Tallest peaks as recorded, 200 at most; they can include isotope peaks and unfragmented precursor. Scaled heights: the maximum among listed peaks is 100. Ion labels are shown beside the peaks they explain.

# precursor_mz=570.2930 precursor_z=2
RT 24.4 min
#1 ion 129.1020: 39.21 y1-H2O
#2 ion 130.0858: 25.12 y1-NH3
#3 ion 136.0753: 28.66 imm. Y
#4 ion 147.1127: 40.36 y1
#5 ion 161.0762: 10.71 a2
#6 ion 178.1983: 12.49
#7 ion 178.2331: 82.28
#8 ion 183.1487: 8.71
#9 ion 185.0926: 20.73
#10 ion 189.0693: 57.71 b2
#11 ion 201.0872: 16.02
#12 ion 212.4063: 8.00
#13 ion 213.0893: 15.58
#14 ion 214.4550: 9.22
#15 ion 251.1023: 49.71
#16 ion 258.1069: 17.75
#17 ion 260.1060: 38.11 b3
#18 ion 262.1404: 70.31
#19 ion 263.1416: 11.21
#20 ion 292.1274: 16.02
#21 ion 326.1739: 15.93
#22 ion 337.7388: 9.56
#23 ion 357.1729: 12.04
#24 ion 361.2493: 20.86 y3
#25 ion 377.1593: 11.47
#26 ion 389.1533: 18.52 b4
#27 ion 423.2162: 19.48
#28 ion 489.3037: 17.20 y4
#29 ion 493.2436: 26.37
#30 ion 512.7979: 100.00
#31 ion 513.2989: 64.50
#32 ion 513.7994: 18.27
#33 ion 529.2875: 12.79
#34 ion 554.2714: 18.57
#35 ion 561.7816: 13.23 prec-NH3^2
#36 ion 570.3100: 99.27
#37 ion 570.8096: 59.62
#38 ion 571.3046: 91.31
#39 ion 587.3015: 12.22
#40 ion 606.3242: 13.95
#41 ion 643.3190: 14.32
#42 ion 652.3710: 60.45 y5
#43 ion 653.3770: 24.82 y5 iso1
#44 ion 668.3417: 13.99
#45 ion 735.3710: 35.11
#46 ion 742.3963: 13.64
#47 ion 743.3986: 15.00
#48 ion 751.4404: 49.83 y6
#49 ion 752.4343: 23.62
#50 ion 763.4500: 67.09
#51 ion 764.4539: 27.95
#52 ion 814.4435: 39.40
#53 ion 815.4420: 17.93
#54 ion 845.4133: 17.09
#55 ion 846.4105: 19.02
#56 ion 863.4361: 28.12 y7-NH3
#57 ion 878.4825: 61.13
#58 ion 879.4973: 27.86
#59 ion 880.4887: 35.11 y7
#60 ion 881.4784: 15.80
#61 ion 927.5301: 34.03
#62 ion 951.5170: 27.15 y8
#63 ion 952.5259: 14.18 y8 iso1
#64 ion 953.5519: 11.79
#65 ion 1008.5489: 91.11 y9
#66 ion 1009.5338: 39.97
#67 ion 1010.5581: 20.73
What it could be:
* MGAEVYQTLK (confidence 99%)
Mass error: +1.9 ppm
Matched intensity: 31%
Bonds covered: 8 of 9
From protein: Uncharacterized protein (I4F81_000164, A0ACC3BJ79)

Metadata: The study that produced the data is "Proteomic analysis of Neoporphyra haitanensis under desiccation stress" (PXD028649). Sample from Pyropia haitanensis. The sample: material: thalli; treatment: desiccation to 5% relative water content. The digest was prepared with trypsin. Fragmentation: HCD; instrument: Orbitrap Fusion Lumos.